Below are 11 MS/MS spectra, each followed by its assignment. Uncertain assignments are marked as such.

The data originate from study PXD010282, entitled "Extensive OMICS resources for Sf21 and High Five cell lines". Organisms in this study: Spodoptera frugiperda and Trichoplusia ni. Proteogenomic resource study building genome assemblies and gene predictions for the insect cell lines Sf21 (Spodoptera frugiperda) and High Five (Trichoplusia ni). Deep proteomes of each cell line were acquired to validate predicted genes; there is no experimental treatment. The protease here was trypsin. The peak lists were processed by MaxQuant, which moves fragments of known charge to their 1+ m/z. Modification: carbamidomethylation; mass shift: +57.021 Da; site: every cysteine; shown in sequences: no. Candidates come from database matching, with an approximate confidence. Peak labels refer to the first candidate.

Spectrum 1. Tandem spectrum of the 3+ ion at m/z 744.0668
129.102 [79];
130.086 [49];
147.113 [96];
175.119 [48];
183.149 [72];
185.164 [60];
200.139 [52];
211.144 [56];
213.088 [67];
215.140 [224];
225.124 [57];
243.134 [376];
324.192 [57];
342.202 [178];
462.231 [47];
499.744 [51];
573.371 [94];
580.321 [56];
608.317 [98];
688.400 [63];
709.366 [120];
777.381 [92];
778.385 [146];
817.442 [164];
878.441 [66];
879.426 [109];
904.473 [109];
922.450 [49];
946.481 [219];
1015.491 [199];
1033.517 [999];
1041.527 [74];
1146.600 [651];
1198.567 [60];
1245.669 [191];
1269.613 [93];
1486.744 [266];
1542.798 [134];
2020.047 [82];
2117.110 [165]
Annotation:
  147.113 y1 +K
  462.231 y4 +SNN
  904.473 y8
  1041.527 y9 +H
  2020.047 y18
  2117.110 y19 +P
  211.144 b2 +IP
  129.102 y1-H2O
  130.086 y1-NH3
  183.149 a2
  342.202 internal LDI
Proposed peptide: IPPDINQLANLHTLDISNNK 0.90
Backbone bonds with an ion: 6 of 19
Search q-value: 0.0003
Residues the ladder does not order: P3-L11, T13-I16, S17-N19

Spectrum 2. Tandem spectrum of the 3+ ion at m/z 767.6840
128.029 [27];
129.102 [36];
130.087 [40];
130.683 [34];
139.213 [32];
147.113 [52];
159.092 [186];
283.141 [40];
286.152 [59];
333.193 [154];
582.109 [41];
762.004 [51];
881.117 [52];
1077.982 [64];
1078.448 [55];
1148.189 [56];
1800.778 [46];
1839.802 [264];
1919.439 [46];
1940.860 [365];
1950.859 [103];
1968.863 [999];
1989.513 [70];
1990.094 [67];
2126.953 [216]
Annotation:
  147.113 y1 +K
  333.193 y2 +W
  286.152 b2 +ER
  1839.802 b17
  1968.863 b18 +E
  1077.982 b19++ +W
  129.102 y1-H2O
  130.087 y1-NH3
  1950.859 b18-H2O
  1940.860 a18
  762.004 prec-NH3+++
  159.092 imm W
Proposed peptide: ERPVQEGEEGGRAGEEEEWK 0.60 or other 0.40

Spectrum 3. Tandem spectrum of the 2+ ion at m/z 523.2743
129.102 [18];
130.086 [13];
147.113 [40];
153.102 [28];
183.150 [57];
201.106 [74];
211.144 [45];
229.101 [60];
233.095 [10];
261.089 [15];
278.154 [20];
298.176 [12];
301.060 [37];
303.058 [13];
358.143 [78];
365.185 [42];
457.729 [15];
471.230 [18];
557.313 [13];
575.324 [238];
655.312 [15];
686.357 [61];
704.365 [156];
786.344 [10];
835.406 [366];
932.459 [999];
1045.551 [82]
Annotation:
  147.113 y1 +K
  278.154 y2 +M
  365.185 y3 +S
  575.324 y5 +PL
  704.365 y6 +E
  835.406 y7 +M
  932.459 y8 +P
  211.144 b2 +LP
  471.230 b4 +ME
  129.102 y1-H2O
  130.086 y1-NH3
  557.313 y5-H2O
  686.357 y6-H2O
  457.729 y8-H2O++
  183.150 a2
  201.106 internal PM-CO
  229.101 internal PM
  233.095 internal ME-CO
  261.089 internal ME
  298.176 internal PLS
  358.143 internal PME
  655.312 internal PMEPLS
Proposed peptide: LPMEPLSMK 0.99
Backbone bonds with an ion: 7 of 8
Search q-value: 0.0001
Residues the ladder does not order: P5-L6

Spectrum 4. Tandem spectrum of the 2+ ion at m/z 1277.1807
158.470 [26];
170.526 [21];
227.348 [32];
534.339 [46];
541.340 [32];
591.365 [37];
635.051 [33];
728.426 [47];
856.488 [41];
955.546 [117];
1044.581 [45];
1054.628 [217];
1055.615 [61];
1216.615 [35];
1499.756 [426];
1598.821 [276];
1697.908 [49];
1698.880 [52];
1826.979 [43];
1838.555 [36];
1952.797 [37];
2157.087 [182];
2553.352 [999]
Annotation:
  1044.581 y9
  1216.615 y11 +GD
  1499.756 y13 +PW
  1598.821 y14 +V
  1697.908 y15 +V
  2157.087 y19
  534.339 b5
  591.365 b6 +G
  728.426 b7 +H
  856.488 b8 +Q
  955.546 b9 +V
  1054.628 b10 +V
Proposed peptide: IGLIHGHQVVPWGDEESLALVQR 0.90
Backbone bonds with an ion: 9 of 22
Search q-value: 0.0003
Protein match: Vacuolar protein sorting-associated protein 29 (LOC113502938, A0A7E5WIH7)
Residues the ladder does not order: I1-I4, P11-W12, G13-D14, E15-R23

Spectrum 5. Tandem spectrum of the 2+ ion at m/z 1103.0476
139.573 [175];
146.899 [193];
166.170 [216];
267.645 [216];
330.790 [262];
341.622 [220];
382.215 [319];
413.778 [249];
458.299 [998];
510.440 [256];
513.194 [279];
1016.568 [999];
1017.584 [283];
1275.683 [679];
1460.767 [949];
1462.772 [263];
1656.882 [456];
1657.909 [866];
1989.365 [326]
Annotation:
  458.299 y4
  1016.568 y10
  1275.683 y13 +ATS
  1460.767 y15 +GQ
  1656.882 y17 +PV
Proposed peptide: SESASSPVGQATSPTATSTPTIK 0.60 or other 0.40

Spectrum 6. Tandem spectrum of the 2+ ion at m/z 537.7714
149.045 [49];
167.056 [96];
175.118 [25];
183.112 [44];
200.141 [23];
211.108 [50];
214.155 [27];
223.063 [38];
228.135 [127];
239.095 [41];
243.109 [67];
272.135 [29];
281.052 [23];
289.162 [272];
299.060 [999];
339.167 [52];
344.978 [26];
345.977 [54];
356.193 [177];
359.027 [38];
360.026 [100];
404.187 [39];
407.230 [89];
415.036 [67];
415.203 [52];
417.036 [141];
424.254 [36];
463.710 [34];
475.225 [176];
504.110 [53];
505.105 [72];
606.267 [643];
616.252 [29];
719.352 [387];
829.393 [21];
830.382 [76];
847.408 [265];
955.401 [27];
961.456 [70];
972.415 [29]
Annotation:
  175.118 y1 +R
  289.162 y2 +N
  404.187 y3 +D
  475.225 y4 +A
  606.267 y5 +M
  719.352 y6 +I
  847.408 y7 +Q
  961.456 y8 +N
  228.135 b2 +LN
  356.193 b3 +Q
  272.135 y2-NH3
  829.393 y7-H2O
  830.382 y7-NH3
  415.203 y7-H2O++
  211.108 b2-NH3
  339.167 b3-NH3
  200.141 a2
  243.109 internal NQ
Proposed peptide: LNQIMADNR 0.99
Backbone bonds with an ion: 8 of 8
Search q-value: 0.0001
Residues the ladder does not order: none

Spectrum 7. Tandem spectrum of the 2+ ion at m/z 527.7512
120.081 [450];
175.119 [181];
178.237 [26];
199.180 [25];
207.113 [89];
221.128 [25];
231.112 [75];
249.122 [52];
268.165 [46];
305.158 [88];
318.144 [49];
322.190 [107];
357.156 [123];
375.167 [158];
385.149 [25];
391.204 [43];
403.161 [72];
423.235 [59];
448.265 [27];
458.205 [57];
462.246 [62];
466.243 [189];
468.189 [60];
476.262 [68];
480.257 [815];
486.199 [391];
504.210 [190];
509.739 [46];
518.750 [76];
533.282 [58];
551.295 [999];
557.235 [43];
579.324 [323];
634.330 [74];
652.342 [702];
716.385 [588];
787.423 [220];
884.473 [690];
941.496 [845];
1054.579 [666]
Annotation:
  175.119 y1 +R
  322.190 y2 +F
  423.235 y3 +T
  480.257 y4 +G
  551.295 y5 +A
  652.342 y6 +T
  403.161 b4
  504.210 b5 +T
  305.158 y2-NH3
  462.246 y4-H2O
  533.282 y5-H2O
  634.330 y6-H2O
  391.204 y7-H2O++
  385.149 b4-H2O
  486.199 b5-H2O
  557.235 b6-H2O
  375.167 a4
  518.750 prec-H2O++
  221.128 internal FT-CO
  231.112 internal FT-H2O
  249.122 internal FT
  120.081 imm F
Proposed peptide: (pyro)-QGSFTAGTFR 0.99
Backbone bonds with an ion: 6 of 9
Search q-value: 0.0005
Residues the ladder does not order: Q1-F4

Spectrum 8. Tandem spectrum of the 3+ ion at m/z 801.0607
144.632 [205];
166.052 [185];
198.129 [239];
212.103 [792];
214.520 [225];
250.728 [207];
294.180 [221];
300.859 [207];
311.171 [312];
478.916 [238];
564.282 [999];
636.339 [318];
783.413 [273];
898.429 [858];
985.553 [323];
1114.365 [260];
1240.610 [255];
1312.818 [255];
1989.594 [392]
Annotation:
  294.180 y2 +FK
  636.339 y6
  783.413 y7 +F
  898.429 y8 +D
  1240.610 y11 +DNL
  564.282 b6
  166.052 b2-NH3
  212.103 internal PN
  311.171 internal PNV
Proposed peptide: (pyro)-QAAPNVVSSNPLDNLDFSSPAFK 0.60 or other 0.40

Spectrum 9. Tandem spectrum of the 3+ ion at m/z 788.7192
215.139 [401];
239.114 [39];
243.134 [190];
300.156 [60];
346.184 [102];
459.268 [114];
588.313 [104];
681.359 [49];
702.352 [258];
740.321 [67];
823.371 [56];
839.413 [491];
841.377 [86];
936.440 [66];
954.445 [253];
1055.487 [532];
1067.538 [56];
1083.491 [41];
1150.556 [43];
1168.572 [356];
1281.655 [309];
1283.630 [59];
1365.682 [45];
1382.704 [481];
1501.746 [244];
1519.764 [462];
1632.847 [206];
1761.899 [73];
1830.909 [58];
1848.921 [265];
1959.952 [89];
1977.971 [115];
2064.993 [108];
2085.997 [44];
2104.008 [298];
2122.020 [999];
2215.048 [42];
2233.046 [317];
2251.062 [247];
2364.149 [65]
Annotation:
  346.184 y4
  459.268 y5 +L
  588.313 y6 +E
  702.352 y7 +N
  839.413 y8 +H
  954.445 y9 +D
  1055.487 y10 +T
  1168.572 y11 +I
  1281.655 y12 +L
  1382.704 y13 +T
  1519.764 y14 +H
  1632.847 y15 +L
  1761.899 y16 +E
  1848.921 y17 +S
  1977.971 y18 +E
  2064.993 y19 +S
  2122.020 y20 +G
  2251.062 y21 +E
  243.134 b2 +LE
  300.156 b3 +G
  1083.491 b10
  1150.556 y11-H2O
  1365.682 y13-NH3
  1501.746 y14-H2O
  1830.909 y17-H2O
  1959.952 y18-H2O
  2104.008 y20-H2O
  2233.046 y21-H2O
  215.139 a2
  2364.149 prec
  239.114 internal HT
Proposed peptide: LEGSESELHTLITDHNELGGGR 0.99
Backbone bonds with an ion: 18 of 21
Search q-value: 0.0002
Protein match: F-actin-capping protein subunit alpha (LOC113502320, A0A7E5WH02)
Residues the ladder does not order: G19-R22

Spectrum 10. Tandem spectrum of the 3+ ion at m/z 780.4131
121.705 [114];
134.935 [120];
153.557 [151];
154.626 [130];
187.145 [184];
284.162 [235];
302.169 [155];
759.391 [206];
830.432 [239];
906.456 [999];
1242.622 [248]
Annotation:
  759.391 y7
  830.432 y8 +A
  1242.622 y11 +QHF
  906.456 y16++
  302.169 b3 +LTS
  284.162 b3-H2O
  187.145 a2
Proposed peptide: LTSLLPTIEEQHFAVDATPTR 0.90
Backbone bonds with an ion: 5 of 20
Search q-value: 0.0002
Residues the ladder does not order: L1-S3, P6-E10, Q11-F13, V15-R21

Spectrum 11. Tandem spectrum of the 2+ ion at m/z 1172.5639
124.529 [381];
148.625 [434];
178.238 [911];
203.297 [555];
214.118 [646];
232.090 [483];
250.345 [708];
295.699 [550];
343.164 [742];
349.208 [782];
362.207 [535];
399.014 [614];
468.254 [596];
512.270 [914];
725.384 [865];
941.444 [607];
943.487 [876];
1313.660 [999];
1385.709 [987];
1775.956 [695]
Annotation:
  349.208 y3 +TTK
  512.270 y4 +Y
  725.384 y6 +NV
  943.487 y8 +AF
  1313.660 y11 +LEQ
  214.118 b2 +VN
  343.164 b3 +E
Proposed peptide: VNEFNNNQALEQAFNVYTTK 0.90
Backbone bonds with an ion: 7 of 19
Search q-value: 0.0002
Protein match: Atlastin-like isoform X1 (LOC113501762, A0A7E5WDP5)
Residues the ladder does not order: V1-N2, F4-A9, L10-Q12, A13-F14, N15-V16, T18-K20